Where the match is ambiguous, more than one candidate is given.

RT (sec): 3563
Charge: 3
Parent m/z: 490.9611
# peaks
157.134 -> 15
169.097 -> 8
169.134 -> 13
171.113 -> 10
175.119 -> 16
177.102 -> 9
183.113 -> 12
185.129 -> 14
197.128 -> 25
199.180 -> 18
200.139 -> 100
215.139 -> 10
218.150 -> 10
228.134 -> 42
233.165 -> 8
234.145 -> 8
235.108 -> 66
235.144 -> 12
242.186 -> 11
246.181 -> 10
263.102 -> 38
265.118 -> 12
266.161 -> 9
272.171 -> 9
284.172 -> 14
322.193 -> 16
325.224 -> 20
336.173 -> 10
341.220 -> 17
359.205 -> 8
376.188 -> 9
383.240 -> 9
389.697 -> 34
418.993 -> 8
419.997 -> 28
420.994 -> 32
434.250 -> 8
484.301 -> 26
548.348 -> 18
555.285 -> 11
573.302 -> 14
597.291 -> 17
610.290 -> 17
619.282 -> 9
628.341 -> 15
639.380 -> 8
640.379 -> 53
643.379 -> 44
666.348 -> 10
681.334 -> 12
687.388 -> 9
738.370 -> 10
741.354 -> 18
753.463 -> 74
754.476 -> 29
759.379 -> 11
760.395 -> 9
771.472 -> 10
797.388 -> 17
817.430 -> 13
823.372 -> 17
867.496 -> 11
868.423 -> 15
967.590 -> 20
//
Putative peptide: DFIKPVKPNTIAK (prob. 99%)
Mods: none
Molecular formula: C69H115N17O18
Calculated monoisotopic mass: 1469.8606 Da
Error: +0.6 ppm
Cleavages seen: 6 of 12
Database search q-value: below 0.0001
Protein: Threonine synthase (thrC1, O66864)
Protein's organism: Aquifex aeolicus
Neutral mass: 1469.861 Da
Order not fixed by the main ion series: D1-F2, P5-V6, P8-I11, A12-K13
Peak labels: y2-18 = 200.139, y2 = 218.150, a2 = 235.108, b2 = 263.102, y6(2+) = 322.193, internal KPV = 325.224, b3 = 376.188, y9(2+) = 484.301, y10(2+) = 548.348, y6 = 643.379, y7-18 = 753.463, y7 = 771.472, y9 = 967.590

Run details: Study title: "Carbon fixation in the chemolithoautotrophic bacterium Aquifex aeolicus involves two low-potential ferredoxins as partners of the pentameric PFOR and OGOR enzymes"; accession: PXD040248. Biological source: Aquifex aeolicus. Experimental condition: strain: VF5; material: cells; medium: SME mineral medium with thiosulfate under H2/CO2; time: late exponential phase; extract: total protein extract (5% SDS), S-Trap digestion. Enzyme used for proteolysis: trypsin. Fragmentation: HCD; instrument: Q Exactive.